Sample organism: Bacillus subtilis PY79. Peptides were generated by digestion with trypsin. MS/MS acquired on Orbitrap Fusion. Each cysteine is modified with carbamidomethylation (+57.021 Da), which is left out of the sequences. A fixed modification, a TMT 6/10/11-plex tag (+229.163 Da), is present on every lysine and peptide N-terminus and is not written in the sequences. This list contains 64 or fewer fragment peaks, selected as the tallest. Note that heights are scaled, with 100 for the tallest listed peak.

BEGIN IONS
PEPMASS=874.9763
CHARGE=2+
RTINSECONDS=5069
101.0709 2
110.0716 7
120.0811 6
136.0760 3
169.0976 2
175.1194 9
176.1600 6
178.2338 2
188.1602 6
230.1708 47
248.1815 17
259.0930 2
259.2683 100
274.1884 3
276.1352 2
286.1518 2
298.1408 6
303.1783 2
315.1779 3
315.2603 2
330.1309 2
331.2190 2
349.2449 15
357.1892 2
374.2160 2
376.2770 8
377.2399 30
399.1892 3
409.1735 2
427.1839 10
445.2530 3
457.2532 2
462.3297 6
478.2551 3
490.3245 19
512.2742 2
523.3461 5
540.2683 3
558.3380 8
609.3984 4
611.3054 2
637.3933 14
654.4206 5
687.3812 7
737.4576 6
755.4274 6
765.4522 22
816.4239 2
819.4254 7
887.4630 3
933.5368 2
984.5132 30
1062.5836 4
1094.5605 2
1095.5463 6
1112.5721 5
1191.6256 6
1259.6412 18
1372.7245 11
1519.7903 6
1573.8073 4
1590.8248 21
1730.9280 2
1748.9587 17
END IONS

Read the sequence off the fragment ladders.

For the precursor at m/z 874.9763 in charge state 2+, the neutral mass is 1747.938 Da.

The y ladder begins at 19.018 (water plus a proton) and is read from the C-terminus:
y1 175.1194: +156.1016 = R
y 303.1783: +128.0589 = a gap (could be Q, or A + G, in either order)
y 374.2160: +71.0377 = A
y 445.2530: +71.0370 = A
y 558.3380: +113.0850 = L/I
y 687.3812: +129.0432 = E
y 816.4239: +129.0427 = E
y 887.4630: +71.0391 = A
y 984.5132: +97.0502 = P
y 1112.5721: +128.0589 = Q
y 1259.6412: +147.0691 = F
y 1372.7245: +113.0833 = L/I
Step from the last y ion to MH+: 376.22 = F with the terminal +229.16

b ladder (N-terminus first), start = proton (1.007):
b1 377.2399: +376.2326 = F with the terminal +229.16
b2 490.3245: +113.0846 = L/I
b3 637.3933: +147.0688 = F
b4 765.4522: +128.0589 = Q
b6 933.5368: +168.0846 = a gap (could be A + P, in either order)
b7 1062.5836: +129.0468 = E
b8 1191.6256: +129.0420 = E

From these steps alone: FLFQPAEELAA[128.0589 Da]R. Leu and Ile weigh the same, so both are written L.

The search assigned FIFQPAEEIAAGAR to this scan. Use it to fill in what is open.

The gap of 128.0589 is GA, calculated 128.059.
Calculated mass 1747.946 Da; observed 1747.938 Da.

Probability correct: 0.99
Identified fragments:
imm Q	101.0709
imm F	120.0811
internal PA	169.0976
y1+	175.1194
whole tag	230.1708
internal EE	259.0930
internal FQ	276.1352
y3-NH3+	286.1518
internal PAE	298.1408
y3+	303.1783
internal AEE	330.1309
a1+	349.2449
y4-NH3+	357.1892
y4+	374.2160
b1+	377.2399
internal PAEE	427.1839
y5+	445.2530
a2+	462.3297
b2+	490.3245
internal PAEEI	540.2683
y6+	558.3380
a3+	609.3984
internal PAEEIA	611.3054
b3+	637.3933
y7+	687.3812
a4+	737.4576
b4+	765.4522
y8+	816.4239
y9+	887.4630
b6+	933.5368
y10+	984.5132
b7+	1062.5836
y11-H2O+	1094.5605
y11-NH3+	1095.5463
y11+	1112.5721
b8+	1191.6256
y12+	1259.6412
y13+	1372.7245
p+	1748.9587